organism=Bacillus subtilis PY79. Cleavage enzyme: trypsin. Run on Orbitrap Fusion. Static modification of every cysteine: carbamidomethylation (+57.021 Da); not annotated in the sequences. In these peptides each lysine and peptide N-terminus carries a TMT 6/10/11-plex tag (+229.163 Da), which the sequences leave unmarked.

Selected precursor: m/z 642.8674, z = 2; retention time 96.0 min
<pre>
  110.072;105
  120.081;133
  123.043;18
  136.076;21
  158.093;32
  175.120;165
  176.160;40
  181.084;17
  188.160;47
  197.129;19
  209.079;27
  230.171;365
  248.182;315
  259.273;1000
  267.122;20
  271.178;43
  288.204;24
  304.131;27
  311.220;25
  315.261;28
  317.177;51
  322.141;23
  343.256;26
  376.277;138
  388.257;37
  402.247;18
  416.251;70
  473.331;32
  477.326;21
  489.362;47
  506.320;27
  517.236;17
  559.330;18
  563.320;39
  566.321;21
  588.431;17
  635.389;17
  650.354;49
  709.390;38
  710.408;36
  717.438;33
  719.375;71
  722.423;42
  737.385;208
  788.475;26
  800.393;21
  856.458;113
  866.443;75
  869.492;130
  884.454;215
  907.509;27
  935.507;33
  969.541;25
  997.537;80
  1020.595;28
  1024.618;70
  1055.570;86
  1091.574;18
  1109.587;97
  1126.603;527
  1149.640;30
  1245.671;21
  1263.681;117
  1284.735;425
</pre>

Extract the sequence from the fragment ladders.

The precursor at m/z 642.8674, charge 2+, has a neutral mass of 1283.720 Da.

y-ion ladder, read starting at the C-terminus, from H2O plus a proton (19.018):
y1 175.120: +156.102 = R
y2 288.204: +113.084 = L/I
y ion 635.389: +347.185 = a stretch of undetermined residues
y ion 722.423: +87.034 = S
y ion 869.492: +147.069 = F
From the last y ion up to MH+: 415.24 = W with the terminal +229.16

b fragments, read from the N-terminus, starting with one proton (1.007):
b1 416.251: +415.244 = W with the terminal +229.16
b2 563.320: +147.069 = F
b3 650.354: +87.034 = S
b4 737.385: +87.031 = S
b5 884.454: +147.069 = F
b6 997.537: +113.083 = L/I
The gap from the last b ion to the whole peptide (MH+, less water) is 269.18, which corresponds to tentatively L/I + R, order unknown

The matching sequence is WFSSFILR, which has a calculated mass of 1283.723 Da. The mass differences alone cannot distinguish L from I.

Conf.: firm
Fragment assignments:
| m/z | ion |
|---|---|
| 175.120 | y(1) |
| 288.204 | y(2) |
| 635.389 | y(5) |
| 722.423 | y(6) |
| 869.492 | y(7) |
| 416.251 | b(1) |
| 563.320 | b(2) |
| 650.354 | b(3) |
| 737.385 | b(4) |
| 884.454 | b(5) |
| 997.537 | b(6) |
| 158.093 | y(1)-NH3 |
| 271.178 | y(2)-NH3 |
| 719.375 | b(4)-H2O |
| 866.443 | b(5)-H2O |
| 388.257 | a(1) |
| 709.390 | a(4) |
| 856.458 | a(5) |
| 969.541 | a(6) |
| 1284.735 | precursor |
| 304.131 | int. FSS-H2O |
| 322.141 | int. FSS |
| 120.081 | Imm-F |
| 230.171 | intact tag |